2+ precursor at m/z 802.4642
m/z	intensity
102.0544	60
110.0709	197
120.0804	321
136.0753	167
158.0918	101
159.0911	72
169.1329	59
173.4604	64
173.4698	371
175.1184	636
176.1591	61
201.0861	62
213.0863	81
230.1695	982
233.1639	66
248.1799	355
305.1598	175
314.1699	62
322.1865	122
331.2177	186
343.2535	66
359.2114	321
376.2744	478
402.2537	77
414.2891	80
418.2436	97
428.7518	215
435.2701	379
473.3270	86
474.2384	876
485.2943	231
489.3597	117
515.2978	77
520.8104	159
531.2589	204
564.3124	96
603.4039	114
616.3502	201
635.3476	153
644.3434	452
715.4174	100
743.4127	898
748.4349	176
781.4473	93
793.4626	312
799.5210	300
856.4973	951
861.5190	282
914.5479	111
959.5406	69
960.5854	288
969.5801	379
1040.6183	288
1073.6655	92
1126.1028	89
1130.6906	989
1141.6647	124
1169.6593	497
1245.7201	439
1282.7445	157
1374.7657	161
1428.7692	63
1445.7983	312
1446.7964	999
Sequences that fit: {"[TMT6plex]-EN[Deamidated]GLVLLAELFR": 0.99}
Precursor error: -2.8 ppm | Matched intensity: 68% | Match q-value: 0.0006 | Precursor neutral mass: 1602.914 Da
Fragment matches: 102.0544 immonium E | 120.0804 immonium F | 158.0918 y1-NH3 | 175.1184 y1 | 201.0861 internal AE | 230.1695 cleaved tag | 305.1598 y2-NH3 | 314.1699 internal LAE | 322.1865 y2 | 331.2177 a1 | 359.2114 b1 | 418.2436 y3-NH3 | 435.2701 y3 | 474.2384 b2 | 531.2589 b3 | 564.3124 y4 | 616.3502 a4 | 635.3476 y5 | 644.3434 b4 | 715.4174 a5 | 743.4127 b5 | 748.4349 y6 | 793.4626 prec-H2O^2 | 856.4973 b6 | 861.5190 y7 | 960.5854 y8 | 969.5801 b7 | 1040.6183 b8 | 1073.6655 y9 | 1130.6906 y10 | 1141.6647 a9 | 1169.6593 b9 | 1245.7201 y11 | 1282.7445 b10

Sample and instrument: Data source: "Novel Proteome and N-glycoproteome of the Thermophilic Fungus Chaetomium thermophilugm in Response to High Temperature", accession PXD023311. organism=Thermochaetoides thermophila. The sample: strain: CGMCC 3.17990; material: mycelium; medium: CCM medium; time: 3 days growth; temperature: 30, 50 and 55 °C mixed in one TMT set; fraction: 9. The proteins were cleaved with trypsin. The measurements used Q Exactive Plus as the mass spectrometer and HCD for fragmentation.